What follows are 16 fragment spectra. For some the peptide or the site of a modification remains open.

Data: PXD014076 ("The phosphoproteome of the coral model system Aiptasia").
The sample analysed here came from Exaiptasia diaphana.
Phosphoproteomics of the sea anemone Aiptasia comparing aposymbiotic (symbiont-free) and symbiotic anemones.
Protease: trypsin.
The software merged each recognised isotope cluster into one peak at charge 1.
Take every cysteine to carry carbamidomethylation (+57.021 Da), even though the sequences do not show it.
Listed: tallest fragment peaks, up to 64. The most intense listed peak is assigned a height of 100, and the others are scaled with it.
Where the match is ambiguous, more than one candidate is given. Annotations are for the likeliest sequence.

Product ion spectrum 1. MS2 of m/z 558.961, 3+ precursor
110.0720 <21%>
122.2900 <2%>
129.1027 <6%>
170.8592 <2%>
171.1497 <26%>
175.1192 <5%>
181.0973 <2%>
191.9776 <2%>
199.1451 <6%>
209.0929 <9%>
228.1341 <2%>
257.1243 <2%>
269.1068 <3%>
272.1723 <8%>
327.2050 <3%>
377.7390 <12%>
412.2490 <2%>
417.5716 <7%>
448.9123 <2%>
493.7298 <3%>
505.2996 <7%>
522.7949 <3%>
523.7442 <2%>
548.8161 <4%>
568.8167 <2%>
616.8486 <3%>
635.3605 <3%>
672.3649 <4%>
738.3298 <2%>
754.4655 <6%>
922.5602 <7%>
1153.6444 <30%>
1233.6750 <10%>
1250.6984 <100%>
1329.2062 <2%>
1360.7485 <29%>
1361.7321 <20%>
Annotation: 171.1497 (a2), 175.1192 (y1), 199.1451 (b2), 228.1341 (int VQ), 272.1723 (y2), 327.2050 (b3), 377.7390 (y6^2), 412.2490 (y7-H3PO4^2), 505.2996 (y9-H3PO4^2), 548.8161 (y10-H3PO4^2), 754.4655 (y6), 922.5602 (y8-H3PO4), 1153.6444 (y11-H3PO4), 1250.6984 (y12-H3PO4)
Possible identities:
#1 VVQPGSSVS[+79.9663]PTKRPR (99%)
Elemental formula: C68H120N23O24P

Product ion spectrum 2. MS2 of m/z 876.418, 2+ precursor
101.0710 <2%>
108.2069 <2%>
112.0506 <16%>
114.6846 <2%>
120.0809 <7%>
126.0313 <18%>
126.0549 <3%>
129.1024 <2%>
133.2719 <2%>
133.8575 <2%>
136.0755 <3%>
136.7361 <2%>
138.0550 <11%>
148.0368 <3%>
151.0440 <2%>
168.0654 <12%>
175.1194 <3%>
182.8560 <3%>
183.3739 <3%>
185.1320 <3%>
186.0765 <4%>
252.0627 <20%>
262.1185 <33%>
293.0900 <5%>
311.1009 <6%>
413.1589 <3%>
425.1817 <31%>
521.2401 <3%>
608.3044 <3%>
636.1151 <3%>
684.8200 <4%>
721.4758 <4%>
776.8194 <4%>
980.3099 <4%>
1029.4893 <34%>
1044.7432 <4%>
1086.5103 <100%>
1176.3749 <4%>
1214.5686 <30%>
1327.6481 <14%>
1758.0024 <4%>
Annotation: 101.0710 (immonium Q), 120.0809 (immonium F), 136.0755 (immonium Y), 175.1194 (y1), 262.1185 (b2), 425.1817 (b3), 521.2401 (b4-NH3), 1029.4893 (y9), 1086.5103 (y10), 1214.5686 (y11), 1327.6481 (y12)
Possible identities:
#1 FNYLQGPQMNNGNVR (90%)
Elemental formula: C75H114N24O23S
Organism: Exaiptasia diaphana

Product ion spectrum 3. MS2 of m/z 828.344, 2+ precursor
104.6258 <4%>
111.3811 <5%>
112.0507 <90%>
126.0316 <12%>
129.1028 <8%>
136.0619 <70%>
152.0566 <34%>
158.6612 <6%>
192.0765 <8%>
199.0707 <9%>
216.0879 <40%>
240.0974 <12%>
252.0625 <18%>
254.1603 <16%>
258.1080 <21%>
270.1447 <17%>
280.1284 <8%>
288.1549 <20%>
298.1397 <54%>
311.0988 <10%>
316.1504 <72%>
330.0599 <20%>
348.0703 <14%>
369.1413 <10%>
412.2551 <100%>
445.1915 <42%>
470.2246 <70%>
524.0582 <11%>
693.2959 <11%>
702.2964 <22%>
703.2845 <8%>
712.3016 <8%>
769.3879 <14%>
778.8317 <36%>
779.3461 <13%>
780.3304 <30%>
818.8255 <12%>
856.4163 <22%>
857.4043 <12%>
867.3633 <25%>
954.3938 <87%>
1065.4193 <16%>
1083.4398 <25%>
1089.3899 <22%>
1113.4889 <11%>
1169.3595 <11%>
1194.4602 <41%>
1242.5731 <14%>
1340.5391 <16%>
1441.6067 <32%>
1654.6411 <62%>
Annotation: 129.1028 (y1-H2O), 199.0707 (b2-H2O), 240.0974 (int EQ-H2O), 258.1080 (int EQ), 288.1549 (a3), 298.1397 (b3-H2O), 316.1504 (b3), 412.2551 (y4), 445.1915 (b4), 693.2959 (y6), 702.2964 (b6), 769.3879 (y8-H3PO4), 780.3304 (y7), 856.4163 (y9-H3PO4), 867.3633 (y8), 954.3938 (y9), 1065.4193 (y10-H2O), 1083.4398 (y10), 1194.4602 (y11-NH3), 1242.5731 (y12-H3PO4), 1340.5391 (y12)
Possible identities:
#1 [+42.0106]-SSVEQESSSNS[+79.9663]PPAK (95%)
Elemental formula: C63H103N18O32P
Organism: Exaiptasia diaphana

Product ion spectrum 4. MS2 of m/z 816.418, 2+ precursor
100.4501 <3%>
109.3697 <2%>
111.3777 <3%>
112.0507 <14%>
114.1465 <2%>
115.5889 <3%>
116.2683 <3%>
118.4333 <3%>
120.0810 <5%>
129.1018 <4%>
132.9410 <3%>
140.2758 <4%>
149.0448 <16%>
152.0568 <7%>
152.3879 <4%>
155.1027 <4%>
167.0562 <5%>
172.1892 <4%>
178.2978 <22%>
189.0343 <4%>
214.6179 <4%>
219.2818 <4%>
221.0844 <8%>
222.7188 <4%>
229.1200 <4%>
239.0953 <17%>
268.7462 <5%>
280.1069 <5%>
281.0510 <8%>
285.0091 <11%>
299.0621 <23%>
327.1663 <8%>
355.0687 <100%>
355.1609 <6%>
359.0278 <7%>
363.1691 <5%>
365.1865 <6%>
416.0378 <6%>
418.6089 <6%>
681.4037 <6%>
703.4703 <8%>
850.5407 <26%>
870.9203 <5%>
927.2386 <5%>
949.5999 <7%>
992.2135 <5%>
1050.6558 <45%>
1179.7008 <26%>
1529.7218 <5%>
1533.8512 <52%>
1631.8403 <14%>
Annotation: 120.0810 (immonium F), 129.1018 (y1-H2O), 355.1609 (b4-H3PO4), 681.4037 (y12-H3PO4^2), 703.4703 (y6), 850.5407 (y7), 949.5999 (y8), 1050.6558 (y9), 1179.7008 (y10)
Possible identities:
#1 GDS[+79.9663]LETVFLTITKK (90%)
Elemental formula: C70H119N16O26P
Organism: Exaiptasia diaphana

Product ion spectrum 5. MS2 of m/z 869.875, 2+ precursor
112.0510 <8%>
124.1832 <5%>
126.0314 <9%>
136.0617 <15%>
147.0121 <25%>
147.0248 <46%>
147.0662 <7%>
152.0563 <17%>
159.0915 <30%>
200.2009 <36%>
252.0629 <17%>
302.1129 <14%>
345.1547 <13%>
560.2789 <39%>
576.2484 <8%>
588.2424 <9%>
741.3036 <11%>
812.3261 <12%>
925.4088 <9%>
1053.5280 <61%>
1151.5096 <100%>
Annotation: 159.0915 (immonium W), 302.1129 (int WD), 345.1547 (b3), 560.2789 (y5), 576.2484 (y10^2), 588.2424 (b5), 741.3036 (y6), 812.3261 (y7), 925.4088 (y8), 1053.5280 (y10-H3PO4), 1151.5096 (y10)
Possible identities:
#1 SAWDQPEIAT[+79.9663]PSNSR (90%)
Elemental formula: C70H108N21O29P

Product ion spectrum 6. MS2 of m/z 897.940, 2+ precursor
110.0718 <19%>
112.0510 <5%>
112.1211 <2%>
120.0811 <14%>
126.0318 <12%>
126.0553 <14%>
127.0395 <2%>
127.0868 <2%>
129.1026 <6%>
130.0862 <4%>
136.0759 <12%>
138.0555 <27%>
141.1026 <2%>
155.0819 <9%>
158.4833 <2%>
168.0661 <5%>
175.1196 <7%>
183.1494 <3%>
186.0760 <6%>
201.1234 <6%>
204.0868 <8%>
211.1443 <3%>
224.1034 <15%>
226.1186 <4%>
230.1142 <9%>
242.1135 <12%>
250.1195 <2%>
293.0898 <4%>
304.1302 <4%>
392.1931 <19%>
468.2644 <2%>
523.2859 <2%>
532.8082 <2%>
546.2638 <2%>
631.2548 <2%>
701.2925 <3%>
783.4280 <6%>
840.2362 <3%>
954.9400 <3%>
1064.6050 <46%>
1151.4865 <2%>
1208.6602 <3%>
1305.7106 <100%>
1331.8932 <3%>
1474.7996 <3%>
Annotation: 110.0718 (immonium H), 127.0868 (int PG-CO), 155.0819 (int PG), 175.1196 (y1), 183.1494 (int PL-CO), 211.1443 (int PL), 224.1034 (b3-H3PO4), 226.1186 (int GPA), 242.1135 (int PGS), 392.1931 (b5-H3PO4), 468.2644 (y4), 523.2859 (int PGSPLA), 532.8082 (y10^2), 546.2638 (b7-H3PO4), 783.4280 (y7), 1064.6050 (y10), 1208.6602 (y12), 1305.7106 (y13)
Possible identities:
#1 S[+79.9663]PGPAPGSPLAAMLHGVR (90%)
Elemental formula: C75H124N23O24PS
Organism: Exaiptasia diaphana

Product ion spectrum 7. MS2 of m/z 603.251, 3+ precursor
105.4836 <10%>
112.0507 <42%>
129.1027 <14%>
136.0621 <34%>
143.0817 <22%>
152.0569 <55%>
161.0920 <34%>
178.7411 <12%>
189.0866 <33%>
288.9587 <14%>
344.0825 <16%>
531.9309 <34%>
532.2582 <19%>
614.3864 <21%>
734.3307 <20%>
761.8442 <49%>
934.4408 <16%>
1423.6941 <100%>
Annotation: 129.1027 (y1-H2O), 161.0920 (a2), 189.0866 (b2), 614.3864 (y5)
Possible identities:
#1 STDNLS[+79.9663]EAS[+79.9663]EPELKK (50%)
#2 other (50%)

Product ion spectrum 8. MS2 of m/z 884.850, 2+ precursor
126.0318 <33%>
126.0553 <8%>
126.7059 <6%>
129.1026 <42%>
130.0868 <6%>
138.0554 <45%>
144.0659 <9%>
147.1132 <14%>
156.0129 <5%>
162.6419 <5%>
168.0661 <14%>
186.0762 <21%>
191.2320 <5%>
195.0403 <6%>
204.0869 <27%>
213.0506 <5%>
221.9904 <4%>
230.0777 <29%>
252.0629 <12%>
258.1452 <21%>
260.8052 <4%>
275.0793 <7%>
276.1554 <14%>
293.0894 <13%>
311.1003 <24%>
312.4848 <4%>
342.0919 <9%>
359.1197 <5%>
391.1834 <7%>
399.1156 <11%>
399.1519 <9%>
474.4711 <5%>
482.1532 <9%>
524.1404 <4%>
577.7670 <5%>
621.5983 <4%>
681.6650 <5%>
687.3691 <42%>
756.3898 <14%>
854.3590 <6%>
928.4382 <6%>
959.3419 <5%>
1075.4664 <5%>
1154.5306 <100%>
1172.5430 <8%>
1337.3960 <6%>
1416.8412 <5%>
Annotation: 129.1026 (y1-H2O), 130.0868 (y1-NH3), 147.1132 (y1), 213.0506 (b2-NH3), 230.0777 (b2), 258.1452 (y2-H2O), 276.1554 (y2), 342.0919 (b3-NH3), 359.1197 (b3), 391.1834 (y3), 399.1156 (b4-NH3), 399.1519 (int PEGD), 577.7670 (y11-H3PO4^2), 687.3691 (y6), 756.3898 (y7-H3PO4), 928.4382 (y9-H3PO4), 1154.5306 (y11-H3PO4)
Possible identities:
#1 DNEGTPEGDS[+79.9663]PAKDEK (99%)
Elemental formula: C67H106N19O35P

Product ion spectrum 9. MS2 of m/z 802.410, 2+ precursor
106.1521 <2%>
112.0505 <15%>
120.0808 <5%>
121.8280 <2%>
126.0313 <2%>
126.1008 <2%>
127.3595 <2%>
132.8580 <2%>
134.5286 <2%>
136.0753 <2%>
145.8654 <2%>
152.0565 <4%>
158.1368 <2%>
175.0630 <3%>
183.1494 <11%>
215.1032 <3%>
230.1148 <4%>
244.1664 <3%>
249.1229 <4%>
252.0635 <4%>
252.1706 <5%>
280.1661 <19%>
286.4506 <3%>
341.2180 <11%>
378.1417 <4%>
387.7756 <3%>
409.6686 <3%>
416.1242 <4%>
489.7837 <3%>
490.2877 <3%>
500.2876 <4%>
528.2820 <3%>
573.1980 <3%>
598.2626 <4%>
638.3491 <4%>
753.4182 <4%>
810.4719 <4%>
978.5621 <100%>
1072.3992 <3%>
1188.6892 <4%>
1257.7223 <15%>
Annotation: 120.0808 (immonium F), 244.1664 (y2), 249.1229 (b2), 341.2180 (y3), 378.1417 (int S[+79.9663]PI), 416.1242 (b3), 489.7837 (y10^2), 490.2877 (y10^2+i), 528.2820 (b5-H3PO4), 753.4182 (p-H3PO4^2), 810.4719 (y8), 978.5621 (y10), 1188.6892 (y12), 1257.7223 (y13-H3PO4)
Possible identities:
#1 TFS[+79.9663]PIPAPSAITPPK (90%)
Elemental formula: C72H115N16O23P

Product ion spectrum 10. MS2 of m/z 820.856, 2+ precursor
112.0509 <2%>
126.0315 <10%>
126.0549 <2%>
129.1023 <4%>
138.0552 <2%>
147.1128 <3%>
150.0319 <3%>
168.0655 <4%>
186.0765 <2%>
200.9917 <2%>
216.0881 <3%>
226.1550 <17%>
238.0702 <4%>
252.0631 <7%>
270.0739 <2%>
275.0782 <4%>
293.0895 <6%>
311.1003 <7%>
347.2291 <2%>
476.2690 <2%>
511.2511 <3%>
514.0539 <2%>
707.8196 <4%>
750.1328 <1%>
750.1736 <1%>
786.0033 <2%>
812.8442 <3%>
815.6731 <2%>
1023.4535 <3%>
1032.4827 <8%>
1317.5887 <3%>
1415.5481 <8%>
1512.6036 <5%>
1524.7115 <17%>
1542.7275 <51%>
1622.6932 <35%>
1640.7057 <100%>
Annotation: 129.1023 (y1-H2O), 147.1128 (y1), 226.1550 (b2), 347.2291 (y3), 476.2690 (y4), 511.2511 (b5-H3PO4), 707.8196 (y13-H3PO4^2), 1032.4827 (y9), 1317.5887 (y12-H3PO4), 1415.5481 (y12), 1512.6036 (y13), 1640.7057 (p)
Possible identities:
#1 KPSES[+79.9663]PDQSEESIK (70%)
#2 KPS[+79.9663]ESPDQSEESIK (20%)

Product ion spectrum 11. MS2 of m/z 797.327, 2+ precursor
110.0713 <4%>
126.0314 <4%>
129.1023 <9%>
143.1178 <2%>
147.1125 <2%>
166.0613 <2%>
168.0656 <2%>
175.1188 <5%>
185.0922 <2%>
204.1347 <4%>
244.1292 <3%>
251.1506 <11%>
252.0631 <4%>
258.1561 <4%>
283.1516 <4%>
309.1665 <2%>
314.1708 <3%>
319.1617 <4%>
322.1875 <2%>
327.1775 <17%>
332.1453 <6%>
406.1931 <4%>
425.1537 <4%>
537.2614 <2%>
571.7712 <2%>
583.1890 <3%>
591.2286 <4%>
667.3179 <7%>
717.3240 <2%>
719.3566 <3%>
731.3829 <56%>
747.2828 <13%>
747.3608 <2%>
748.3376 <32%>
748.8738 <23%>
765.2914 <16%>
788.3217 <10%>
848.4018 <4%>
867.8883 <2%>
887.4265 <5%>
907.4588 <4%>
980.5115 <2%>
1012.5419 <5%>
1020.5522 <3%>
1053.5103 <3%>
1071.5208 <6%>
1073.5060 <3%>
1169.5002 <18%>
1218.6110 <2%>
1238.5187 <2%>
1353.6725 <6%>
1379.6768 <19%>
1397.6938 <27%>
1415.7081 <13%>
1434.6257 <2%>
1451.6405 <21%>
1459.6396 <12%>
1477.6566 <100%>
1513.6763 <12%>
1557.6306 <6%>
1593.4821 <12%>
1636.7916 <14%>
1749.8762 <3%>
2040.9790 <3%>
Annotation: 175.1188 (y1), 258.1561 (b2), 322.1875 (y2), 327.1775 (b3-H3PO4), 425.1537 (b3), 591.2286 (b5-H2O), 731.3829 (y7), 748.3376 (p-H3PO4^2), 765.2914 (b7-H3PO4), 788.3217 (p-H2O^2), 1071.5208 (y11-H3PO4), 1169.5002 (y11), 1238.5187 (y12-H3PO4)
Possible identities:
#1 RTS[+79.9663]PSSS[+79.9663]PPGSAFR (80%)
#2 RTS[+79.9663]PSS[+79.9663]SPPGSAFR (5%)
#3 other (15%)
Organism: Exaiptasia diaphana

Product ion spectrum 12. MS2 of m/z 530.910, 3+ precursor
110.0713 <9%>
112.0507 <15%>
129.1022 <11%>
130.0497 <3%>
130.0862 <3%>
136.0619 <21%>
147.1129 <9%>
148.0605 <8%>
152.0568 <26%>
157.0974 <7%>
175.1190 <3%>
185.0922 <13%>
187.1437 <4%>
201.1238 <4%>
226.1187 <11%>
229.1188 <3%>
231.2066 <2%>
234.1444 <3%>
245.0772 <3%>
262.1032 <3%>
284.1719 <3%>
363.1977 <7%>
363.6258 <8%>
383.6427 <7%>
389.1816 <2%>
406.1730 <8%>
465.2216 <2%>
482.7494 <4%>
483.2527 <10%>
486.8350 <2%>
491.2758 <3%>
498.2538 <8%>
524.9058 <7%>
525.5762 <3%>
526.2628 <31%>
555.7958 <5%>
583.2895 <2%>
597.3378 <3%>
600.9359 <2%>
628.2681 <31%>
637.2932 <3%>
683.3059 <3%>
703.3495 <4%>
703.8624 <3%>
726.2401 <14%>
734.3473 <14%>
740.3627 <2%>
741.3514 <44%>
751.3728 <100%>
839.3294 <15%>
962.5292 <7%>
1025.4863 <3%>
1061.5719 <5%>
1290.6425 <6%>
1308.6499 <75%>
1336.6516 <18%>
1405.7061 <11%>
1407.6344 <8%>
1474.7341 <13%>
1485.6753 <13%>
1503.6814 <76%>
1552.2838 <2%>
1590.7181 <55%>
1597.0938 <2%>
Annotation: 110.0713 (immonium H), 129.1022 (y1-H2O), 130.0862 (y1-NH3), 147.1129 (y1), 157.0974 (a2), 185.0922 (b2), 284.1719 (y2), 383.6427 (b6^2), 491.2758 (y8^2), 498.2538 (p-H3PO4^3), 524.9058 (p-H2O^3), 555.7958 (y9^2), 597.3378 (y5), 703.3495 (y12-H3PO4^2), 1308.6499 (y11-H3PO4), 1405.7061 (y12-H3PO4), 1485.6753 (y12-H2O), 1503.6814 (y12), 1590.7181 (p)
Possible identities:
#1 SPS[+79.9663]EERVEEALHK (95%)
Elemental formula: C63H104N19O27P
Organism: Exaiptasia diaphana

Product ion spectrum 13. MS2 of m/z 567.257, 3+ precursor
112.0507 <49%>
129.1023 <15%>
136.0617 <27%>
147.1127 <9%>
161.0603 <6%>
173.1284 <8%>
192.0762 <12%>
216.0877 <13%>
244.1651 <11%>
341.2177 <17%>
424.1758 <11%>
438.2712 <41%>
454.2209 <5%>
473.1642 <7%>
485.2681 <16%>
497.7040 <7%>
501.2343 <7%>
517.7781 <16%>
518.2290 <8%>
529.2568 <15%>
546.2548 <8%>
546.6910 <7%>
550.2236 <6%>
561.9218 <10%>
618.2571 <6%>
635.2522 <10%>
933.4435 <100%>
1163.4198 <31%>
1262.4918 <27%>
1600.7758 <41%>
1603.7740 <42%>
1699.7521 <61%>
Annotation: 129.1023 (y1-H2O), 147.1127 (y1), 244.1651 (y2), 341.2177 (y3), 438.2712 (y4), 473.1642 (b7^2), 546.6910 (b8^2), 1163.4198 (b9), 1262.4918 (b10), 1699.7521 (p)
Possible identities:
#1 KSM[+15.9949]SY[+79.9663]HDFAVPPPK (55%)
#2 KS[+79.9663]M[+15.9949]SYHDFAVPPPK (25%)
#3 KSM[+15.9949]S[+79.9663]YHDFAVPPPK (15%)

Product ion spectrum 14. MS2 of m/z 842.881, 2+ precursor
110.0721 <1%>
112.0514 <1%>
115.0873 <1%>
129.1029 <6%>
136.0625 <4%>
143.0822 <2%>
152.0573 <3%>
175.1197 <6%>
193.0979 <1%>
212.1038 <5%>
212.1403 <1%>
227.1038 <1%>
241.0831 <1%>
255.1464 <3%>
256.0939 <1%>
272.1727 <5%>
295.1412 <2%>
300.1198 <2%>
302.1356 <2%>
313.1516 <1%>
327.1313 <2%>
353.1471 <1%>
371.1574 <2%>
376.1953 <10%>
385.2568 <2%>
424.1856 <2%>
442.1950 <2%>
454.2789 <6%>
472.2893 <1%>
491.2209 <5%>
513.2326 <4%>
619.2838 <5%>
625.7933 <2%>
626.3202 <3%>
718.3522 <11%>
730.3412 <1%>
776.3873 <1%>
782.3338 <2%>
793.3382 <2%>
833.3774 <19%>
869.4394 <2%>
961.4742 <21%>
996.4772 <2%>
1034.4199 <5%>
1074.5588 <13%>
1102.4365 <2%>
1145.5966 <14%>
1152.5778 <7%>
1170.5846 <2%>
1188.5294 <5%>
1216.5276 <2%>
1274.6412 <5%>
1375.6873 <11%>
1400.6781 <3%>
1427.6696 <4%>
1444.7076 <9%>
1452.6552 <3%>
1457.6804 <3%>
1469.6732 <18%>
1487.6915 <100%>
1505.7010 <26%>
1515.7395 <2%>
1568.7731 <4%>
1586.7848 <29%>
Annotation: 115.0873 (a2), 143.0822 (b2), 175.1197 (y1), 212.1038 (b3-H3PO4), 302.1356 (int TEA), 313.1516 (b4-H3PO4), 376.1953 (y3), 442.1950 (b5-H3PO4), 491.2209 (y4), 513.2326 (b6-H3PO4), 619.2838 (y5), 626.3202 (b7-H3PO4), 718.3522 (y6), 833.3774 (y7), 869.4394 (b9-H3PO4), 961.4742 (y8), 1074.5588 (y9), 1145.5966 (y10), 1274.6412 (y11), 1375.6873 (y12), 1444.7076 (y13-H3PO4), 1515.7395 (y14-H3PO4)
Possible identities:
#1 AAS[+79.9663]TEALKDVQDSNR (98%)
Elemental formula: C64H110N21O30P
Organism: Exaiptasia diaphana

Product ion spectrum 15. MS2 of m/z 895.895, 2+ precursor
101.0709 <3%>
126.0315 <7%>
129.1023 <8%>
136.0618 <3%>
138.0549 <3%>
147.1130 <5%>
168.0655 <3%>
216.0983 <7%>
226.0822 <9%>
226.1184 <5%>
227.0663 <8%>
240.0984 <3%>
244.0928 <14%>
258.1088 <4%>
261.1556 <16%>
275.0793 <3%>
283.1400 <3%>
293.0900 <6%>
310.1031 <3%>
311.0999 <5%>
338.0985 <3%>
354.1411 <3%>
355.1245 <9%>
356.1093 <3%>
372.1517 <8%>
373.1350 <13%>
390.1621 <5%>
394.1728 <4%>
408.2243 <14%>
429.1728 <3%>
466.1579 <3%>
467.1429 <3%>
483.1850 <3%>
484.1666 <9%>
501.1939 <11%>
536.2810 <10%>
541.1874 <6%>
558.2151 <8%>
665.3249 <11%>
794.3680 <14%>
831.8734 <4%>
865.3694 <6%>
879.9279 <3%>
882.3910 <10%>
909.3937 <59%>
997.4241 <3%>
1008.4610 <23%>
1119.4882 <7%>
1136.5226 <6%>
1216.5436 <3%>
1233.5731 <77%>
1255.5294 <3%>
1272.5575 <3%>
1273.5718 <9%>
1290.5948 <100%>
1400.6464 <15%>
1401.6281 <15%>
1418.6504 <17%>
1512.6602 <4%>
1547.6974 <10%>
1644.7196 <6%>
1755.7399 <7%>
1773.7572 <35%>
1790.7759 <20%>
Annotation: 129.1023 (y1-H2O), 147.1130 (y1), 216.0983 (a2), 226.0822 (b2-H2O), 227.0663 (b2-NH3), 244.0928 (b2), 408.2243 (y3), 536.2810 (y5), 1547.6974 (y13), 1790.7759 (p)
Possible identities:
#1 NEFCLLS[+79.9663]PVDGANFK (90%)
Elemental formula: C76H116N19O27PS
Organism: Exaiptasia diaphana

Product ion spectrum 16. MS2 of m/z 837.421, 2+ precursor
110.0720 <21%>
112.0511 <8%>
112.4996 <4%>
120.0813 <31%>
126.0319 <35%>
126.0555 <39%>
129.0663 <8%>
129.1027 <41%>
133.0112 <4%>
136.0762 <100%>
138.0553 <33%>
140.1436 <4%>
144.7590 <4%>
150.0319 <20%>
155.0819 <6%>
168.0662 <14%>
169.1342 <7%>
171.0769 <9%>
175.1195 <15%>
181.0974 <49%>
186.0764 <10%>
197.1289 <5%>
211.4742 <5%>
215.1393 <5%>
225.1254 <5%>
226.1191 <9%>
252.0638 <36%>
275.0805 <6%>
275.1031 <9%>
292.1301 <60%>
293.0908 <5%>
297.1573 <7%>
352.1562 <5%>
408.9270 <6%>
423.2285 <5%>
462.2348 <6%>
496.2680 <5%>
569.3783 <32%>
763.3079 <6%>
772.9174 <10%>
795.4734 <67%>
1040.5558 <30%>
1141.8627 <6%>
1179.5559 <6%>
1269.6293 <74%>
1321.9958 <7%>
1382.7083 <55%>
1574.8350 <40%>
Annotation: 136.0762 (immonium Y), 175.1195 (y1), 275.1031 (b2-NH3), 292.1301 (b2), 462.2348 (b4), 569.3783 (y5), 795.4734 (y7), 1040.5558 (y9), 1269.6293 (y12), 1382.7083 (y13)
Possible identities:
#1 YQIGGDNMPEPIAIR (99%)
Elemental formula: C73H116N20O23S
Organism: Exaiptasia diaphana